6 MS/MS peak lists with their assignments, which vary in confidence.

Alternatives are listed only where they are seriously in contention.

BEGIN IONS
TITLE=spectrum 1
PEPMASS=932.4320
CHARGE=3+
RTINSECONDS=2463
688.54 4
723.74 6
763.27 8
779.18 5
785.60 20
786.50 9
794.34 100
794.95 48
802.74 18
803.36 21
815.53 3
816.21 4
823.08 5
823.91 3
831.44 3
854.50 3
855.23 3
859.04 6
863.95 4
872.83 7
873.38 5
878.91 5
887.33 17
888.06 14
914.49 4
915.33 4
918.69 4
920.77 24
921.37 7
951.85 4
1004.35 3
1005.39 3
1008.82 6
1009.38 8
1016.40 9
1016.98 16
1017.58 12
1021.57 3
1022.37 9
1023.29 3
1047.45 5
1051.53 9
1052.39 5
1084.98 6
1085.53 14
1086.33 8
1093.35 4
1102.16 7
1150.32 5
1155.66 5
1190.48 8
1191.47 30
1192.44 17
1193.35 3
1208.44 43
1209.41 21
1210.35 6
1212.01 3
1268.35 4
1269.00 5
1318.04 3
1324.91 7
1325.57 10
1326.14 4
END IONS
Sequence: LTYTNWNEGEPNNAGSDEDCVLLLK (90%)
Molecular formula: C120H183N31O44S
Source protein: Mannose-binding protein C (MBL2, P11226)
Taxon: Homo sapiens
Assigned peaks: b6 = 779.18 | y15²⁺ = 794.34 | b14²⁺ = 802.74 | y7 = 803.36 | y17²⁺ = 887.33 | y18²⁺ = 951.85 | b8-H2O = 1004.35 | b8 = 1022.37 | b8+i = 1023.29 | y9 = 1047.45 | b10-H2O = 1190.48 | y11 = 1191.47 | y11+i = 1192.44 | b10 = 1208.44 | b24²⁺ = 1325.57

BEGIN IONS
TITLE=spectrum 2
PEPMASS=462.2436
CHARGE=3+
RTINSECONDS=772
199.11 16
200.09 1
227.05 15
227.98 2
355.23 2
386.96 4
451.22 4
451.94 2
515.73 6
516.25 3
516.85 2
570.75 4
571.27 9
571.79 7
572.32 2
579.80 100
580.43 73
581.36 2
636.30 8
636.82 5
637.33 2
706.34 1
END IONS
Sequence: LIQEAPKPECEK (90%)
Molecular formula: C60H101N15O20S
Source protein: C4b-binding protein beta chain (C4BPB, P20851)
Taxon: Homo sapiens
Assigned peaks: a2 = 199.11 | b2 = 227.05 | y10³⁺ = 386.96 | y8²⁺ = 451.22 | y9²⁺ = 515.73 | y10-H2O²⁺ = 570.75 | y10²⁺ = 579.80 | y11²⁺ = 636.30

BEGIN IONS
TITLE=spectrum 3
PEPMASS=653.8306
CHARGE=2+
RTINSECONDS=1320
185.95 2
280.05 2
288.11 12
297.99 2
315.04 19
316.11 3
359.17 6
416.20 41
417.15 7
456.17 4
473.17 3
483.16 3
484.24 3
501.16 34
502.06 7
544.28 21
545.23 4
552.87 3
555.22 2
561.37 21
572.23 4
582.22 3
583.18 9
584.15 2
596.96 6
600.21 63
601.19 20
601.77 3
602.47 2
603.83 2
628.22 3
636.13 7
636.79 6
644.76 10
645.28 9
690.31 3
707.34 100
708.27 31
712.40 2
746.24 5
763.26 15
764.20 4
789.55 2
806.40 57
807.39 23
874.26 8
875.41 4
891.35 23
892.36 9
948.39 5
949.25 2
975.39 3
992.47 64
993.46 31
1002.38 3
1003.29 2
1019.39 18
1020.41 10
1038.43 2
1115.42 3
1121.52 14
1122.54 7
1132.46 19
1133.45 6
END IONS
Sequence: unidentified

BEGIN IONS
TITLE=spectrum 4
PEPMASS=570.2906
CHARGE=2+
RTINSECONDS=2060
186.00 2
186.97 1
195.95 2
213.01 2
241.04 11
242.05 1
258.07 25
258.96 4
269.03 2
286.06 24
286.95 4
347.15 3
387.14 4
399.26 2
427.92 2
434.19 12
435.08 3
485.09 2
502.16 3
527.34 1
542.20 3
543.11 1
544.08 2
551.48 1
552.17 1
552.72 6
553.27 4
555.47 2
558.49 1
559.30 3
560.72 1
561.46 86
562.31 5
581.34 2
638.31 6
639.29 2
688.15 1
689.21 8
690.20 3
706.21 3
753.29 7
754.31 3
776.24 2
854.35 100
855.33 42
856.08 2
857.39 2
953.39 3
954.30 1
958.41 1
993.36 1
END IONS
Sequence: no peptide assigned

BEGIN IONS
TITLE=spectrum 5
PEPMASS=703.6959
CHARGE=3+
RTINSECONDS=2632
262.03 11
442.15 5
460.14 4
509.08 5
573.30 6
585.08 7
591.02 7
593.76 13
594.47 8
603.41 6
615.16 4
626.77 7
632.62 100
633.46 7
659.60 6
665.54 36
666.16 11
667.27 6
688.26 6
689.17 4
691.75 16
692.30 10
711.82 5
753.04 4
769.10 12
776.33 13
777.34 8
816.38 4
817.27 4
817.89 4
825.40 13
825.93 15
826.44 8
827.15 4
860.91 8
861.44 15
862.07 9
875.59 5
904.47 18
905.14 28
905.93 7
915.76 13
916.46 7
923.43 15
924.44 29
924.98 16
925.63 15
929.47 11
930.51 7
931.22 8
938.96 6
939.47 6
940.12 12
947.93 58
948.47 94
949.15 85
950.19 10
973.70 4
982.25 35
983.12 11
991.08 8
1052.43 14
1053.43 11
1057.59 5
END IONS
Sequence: unknown

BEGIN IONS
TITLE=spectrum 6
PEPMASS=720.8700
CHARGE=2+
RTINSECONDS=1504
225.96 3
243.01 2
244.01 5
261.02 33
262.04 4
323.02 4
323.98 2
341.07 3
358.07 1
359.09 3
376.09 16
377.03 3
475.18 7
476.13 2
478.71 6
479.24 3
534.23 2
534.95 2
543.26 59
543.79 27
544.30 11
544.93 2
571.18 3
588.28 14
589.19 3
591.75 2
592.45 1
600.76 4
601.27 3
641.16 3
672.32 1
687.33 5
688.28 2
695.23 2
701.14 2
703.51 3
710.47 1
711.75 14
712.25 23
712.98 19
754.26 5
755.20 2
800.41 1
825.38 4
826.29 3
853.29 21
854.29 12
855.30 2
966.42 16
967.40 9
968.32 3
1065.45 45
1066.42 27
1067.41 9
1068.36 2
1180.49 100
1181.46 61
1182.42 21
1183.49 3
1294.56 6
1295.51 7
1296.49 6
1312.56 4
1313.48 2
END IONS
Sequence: none found

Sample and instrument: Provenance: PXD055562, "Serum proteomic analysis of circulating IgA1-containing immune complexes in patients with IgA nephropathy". The sample comes from Homo sapiens. The study asks which serum proteins travel with IgA1 in circulating immune complexes in IgA nephropathy. Serum IgA1 from patients and healthy controls was purified and separated by size exclusion chromatography into three molecular forms: immune complexes, polymeric IgA1 and monomeric IgA1. Each form was proteolytically digested and its proteome profiled by LC-MS. Protein cleavage by trypsin. The peptides were measured on LTQ Orbitrap Velos. Fragments were measured at unit resolution, so match them within 0.5 m/z.